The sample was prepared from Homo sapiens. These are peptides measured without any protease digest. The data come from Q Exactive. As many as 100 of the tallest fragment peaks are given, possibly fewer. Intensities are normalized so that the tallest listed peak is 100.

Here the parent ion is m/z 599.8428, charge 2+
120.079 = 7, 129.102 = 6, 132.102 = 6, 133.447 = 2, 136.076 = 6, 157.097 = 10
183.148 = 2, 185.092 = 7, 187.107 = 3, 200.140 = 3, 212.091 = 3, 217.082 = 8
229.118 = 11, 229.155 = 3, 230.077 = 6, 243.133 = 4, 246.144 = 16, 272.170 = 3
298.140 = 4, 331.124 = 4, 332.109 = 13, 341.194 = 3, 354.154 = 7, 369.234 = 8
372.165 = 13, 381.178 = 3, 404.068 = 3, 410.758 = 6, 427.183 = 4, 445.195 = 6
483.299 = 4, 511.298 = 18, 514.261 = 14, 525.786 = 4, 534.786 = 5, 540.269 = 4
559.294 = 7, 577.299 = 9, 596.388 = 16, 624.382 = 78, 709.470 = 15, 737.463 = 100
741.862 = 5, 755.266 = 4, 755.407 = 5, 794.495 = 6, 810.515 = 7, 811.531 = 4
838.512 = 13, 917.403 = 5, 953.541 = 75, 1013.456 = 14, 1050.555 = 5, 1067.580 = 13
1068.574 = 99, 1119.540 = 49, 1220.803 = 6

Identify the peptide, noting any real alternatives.
SPRGIILTDNL, probability 99%

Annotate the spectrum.
132.10 y1+
157.10 a2+
185.09 b2+
217.08 int TD
229.12 y2-NH3+
230.08 int DN
246.14 y2+
331.12 int TDN
341.19 b3+
369.23 b7++
410.76 b8-H2O++
445.20 y4-NH3+
483.30 a5+
511.30 b5+
525.79 b10-NH3++
596.39 a6+
624.38 b6+
709.47 a7+
737.46 b7+
810.52 a8+
838.51 b8+
953.54 b9+
1050.56 b10-NH3+
1067.58 b10+

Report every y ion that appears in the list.
y1 and y2.

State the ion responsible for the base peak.
m/z 737.463 is due to b7+, that is, the first 7 residues (SPRGIIL), charge 1+.

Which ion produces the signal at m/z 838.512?
Ion: b8+. m/z: 838.512. Corresponds to the first 8 residues (SPRGIILT), charge 1+.

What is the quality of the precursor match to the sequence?
With a calculated m/z of 599.8431, the error comes to -0.6 ppm.